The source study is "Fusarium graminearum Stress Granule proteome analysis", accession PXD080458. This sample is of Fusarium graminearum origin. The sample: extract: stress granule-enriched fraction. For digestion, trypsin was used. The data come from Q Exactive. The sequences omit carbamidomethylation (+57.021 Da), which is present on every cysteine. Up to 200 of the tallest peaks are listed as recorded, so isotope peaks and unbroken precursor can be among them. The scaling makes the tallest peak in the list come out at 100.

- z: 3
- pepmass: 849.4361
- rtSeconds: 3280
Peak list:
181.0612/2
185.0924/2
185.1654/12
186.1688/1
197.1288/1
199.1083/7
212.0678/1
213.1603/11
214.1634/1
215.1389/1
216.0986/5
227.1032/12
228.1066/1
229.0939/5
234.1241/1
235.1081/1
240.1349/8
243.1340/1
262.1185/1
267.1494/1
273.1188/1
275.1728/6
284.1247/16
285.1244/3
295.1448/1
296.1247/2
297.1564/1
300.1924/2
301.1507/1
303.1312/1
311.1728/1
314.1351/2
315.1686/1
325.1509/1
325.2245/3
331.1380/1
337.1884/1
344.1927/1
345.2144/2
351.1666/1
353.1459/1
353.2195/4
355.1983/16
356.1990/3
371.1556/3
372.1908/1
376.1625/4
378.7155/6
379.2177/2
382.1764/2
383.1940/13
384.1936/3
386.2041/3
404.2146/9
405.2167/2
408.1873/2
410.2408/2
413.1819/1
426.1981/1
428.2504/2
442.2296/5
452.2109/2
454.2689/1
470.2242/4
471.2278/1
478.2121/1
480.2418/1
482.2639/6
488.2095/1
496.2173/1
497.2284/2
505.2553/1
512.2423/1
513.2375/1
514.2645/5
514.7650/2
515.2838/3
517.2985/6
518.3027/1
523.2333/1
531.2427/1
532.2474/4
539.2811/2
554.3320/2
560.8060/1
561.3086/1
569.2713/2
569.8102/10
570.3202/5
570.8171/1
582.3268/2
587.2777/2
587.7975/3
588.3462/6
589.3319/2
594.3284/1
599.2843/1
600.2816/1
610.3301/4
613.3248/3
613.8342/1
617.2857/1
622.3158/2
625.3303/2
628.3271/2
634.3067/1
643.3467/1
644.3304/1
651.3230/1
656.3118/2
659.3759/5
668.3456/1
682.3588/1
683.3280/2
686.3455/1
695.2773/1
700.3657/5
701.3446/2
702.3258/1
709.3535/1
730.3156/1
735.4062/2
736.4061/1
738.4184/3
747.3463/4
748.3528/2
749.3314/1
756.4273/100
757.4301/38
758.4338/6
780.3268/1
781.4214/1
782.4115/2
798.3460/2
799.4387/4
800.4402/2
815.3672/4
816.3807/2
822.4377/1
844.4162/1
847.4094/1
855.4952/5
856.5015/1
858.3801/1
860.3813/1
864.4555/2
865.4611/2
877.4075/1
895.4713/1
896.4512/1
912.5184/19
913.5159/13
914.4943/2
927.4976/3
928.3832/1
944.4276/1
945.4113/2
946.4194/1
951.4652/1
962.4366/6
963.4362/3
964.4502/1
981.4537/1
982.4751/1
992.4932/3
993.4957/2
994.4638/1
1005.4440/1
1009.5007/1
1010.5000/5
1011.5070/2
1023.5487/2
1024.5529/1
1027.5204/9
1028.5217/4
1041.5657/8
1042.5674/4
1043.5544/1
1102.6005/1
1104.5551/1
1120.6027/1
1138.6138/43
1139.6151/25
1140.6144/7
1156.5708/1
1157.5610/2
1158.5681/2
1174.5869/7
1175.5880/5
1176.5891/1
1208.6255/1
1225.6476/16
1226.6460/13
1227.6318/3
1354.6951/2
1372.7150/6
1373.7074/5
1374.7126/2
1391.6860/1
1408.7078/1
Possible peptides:
1. IVSQSQGVNNFFSPEGVPAAIEGAK (0.99)
Molecular formula: C113H176N30O37 | Monoisotopic mass: 2545.2813 Da | Precursor mass error: +2.0 ppm | Cleavages seen: 19 of 24 | From protein: Mitochondrial genome maintenance protein MGM101 (FUG_LOCUS839, A0A4U9F0P9) | Organism: Gibberella zeae | Measured neutral mass: 2545.286 Da | Order not fixed by the main ion series: I1-V2, G23-K25
Ion assignments:
185.0924 int(SP)
185.1654 a2
186.1688 a2 isotope
197.1288 int(VP)
199.1083 int(PE-CO)
213.1603 b2
214.1634 b2 isotope
215.1389 int(IE-CO)
216.0986 int(SQ)
227.1032 int(PE)
228.1066 int(PE) isotope
229.0939 int(NN)
234.1241 int(NF-CO)
235.1081 int(FS)
240.1349 int(PAA)
243.1340 int(IE)
262.1185 int(NF)
267.1494 int(FF-CO)
273.1188 int(SQG)
275.1728 y3
284.1247 int(PEG)
295.1448 int(FF)
296.1247 int(SPE-H2O)
297.1564 int(VSQ-H2O)
300.1924 b3
303.1312 int(SQS)
314.1351 int(SPE)
315.1686 int(VSQ)
353.2195 int(PAAI)
371.1556 int(SPEG)
372.1908 int(SQGV)
376.1625 int(NNF)
378.7155 y8++
379.2177 y8++ isotope
382.1764 int(FFS)
383.1940 int(PEGV)
384.1936 int(PEGV) isotope
386.2041 y4-H2O
404.2146 y4
405.2167 y4 isotope
410.2408 b4-H2O
428.2504 b4
482.2639 int(PAAIE)
496.2173 int(NFFS)
515.2838 b5
517.2985 y5
518.3027 y5 isotope
523.2333 int(NNFF)
539.2811 int(PAAIEG)
560.8060 y12-H2O++
561.3086 y12-H2O++ isotope
569.8102 y12++
570.3202 y6-H2O
613.3248 y13++
625.3303 b6-H2O
643.3467 b6
659.3759 y7
682.3588 b7-H2O
700.3657 b7
738.4184 y8-H2O
756.4273 y8
757.4301 y8 isotope
758.4338 y8 2nd isotope
781.4214 b8-H2O
782.4115 b8-NH3
799.4387 b8
800.4402 b8 isotope
855.4952 y9
856.5015 y9 isotope
895.4713 b9-H2O
896.4512 b9-NH3
912.5184 y10
913.5159 y10 isotope
1009.5007 b10-H2O
1010.5000 b10-NH3
1011.5070 b10-NH3 isotope
1023.5487 y11-H2O
1024.5529 y11-H2O isotope
1027.5204 b10
1028.5217 b10 isotope
1041.5657 y11
1042.5674 y11 isotope
1120.6027 y12-H2O
1138.6138 y12
1139.6151 y12 isotope
1140.6144 y12 2nd isotope
1156.5708 b11-H2O
1157.5610 b11-NH3
1158.5681 b11-NH3 isotope
1174.5869 b11
1175.5880 b11 isotope
1176.5891 b11 2nd isotope
1208.6255 y13-NH3
1225.6476 y13
1226.6460 y13 isotope
1354.6951 y14-H2O
1372.7150 y14
1373.7074 y14 isotope
1374.7126 y14 2nd isotope